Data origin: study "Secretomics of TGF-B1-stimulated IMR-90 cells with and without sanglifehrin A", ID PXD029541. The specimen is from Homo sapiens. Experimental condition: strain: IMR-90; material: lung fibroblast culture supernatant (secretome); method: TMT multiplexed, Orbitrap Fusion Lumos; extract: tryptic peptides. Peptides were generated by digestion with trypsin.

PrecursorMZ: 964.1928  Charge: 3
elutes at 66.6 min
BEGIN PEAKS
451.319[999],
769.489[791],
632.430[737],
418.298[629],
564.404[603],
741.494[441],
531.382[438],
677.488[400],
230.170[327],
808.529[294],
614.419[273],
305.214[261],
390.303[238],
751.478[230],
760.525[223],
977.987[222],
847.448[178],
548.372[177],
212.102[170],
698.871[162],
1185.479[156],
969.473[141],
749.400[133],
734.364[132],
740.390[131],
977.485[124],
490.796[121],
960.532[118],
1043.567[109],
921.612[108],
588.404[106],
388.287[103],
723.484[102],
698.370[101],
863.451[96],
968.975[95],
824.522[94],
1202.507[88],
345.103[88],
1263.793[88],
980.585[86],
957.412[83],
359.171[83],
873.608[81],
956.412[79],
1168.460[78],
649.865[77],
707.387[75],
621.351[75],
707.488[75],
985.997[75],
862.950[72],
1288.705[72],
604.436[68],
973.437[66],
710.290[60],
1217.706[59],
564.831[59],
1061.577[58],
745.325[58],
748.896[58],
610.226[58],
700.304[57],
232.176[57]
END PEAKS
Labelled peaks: 212.102 -> internal PN | 305.214 -> cleaved tag | 345.103 -> internal DND | 359.171 -> internal PNF | 390.303 -> a1 | 418.298 -> b1 | 451.319 -> y1 | 490.796 -> b6 2+ | 531.382 -> b2 | 564.404 -> y2 | 604.436 -> a3 | 614.419 -> b3-H2O | 621.351 -> b8 2+ | 632.430 -> b3 | 649.865 -> b9 2+ | 677.488 -> y3 | 698.370 -> b10 2+ | 698.871 -> b10 2+ isotope | 741.494 -> a4 | 748.896 -> b11 2+ | 751.478 -> b4-H2O | 760.525 -> y4-CH4SO | 769.489 -> b4 | 824.522 -> y4 | 862.950 -> b13 2+ | 863.451 -> b13 2+ isotope | 873.608 -> y5-CH4SO | 968.975 -> b15-NH3 2+ | 969.473 -> b15-NH3 2+ isotope | 977.485 -> b15 2+ | 977.987 -> b15 2+ isotope | 980.585 -> b6 | 1217.706 -> y8-CH4SO
Ranked matches:
#1 [+304.2071]-IITHPNFNGN[-17.0265]TLDNDIM[+15.9949]LIK[+304.2071] (moderate)
Observed mass: 2889.557 Da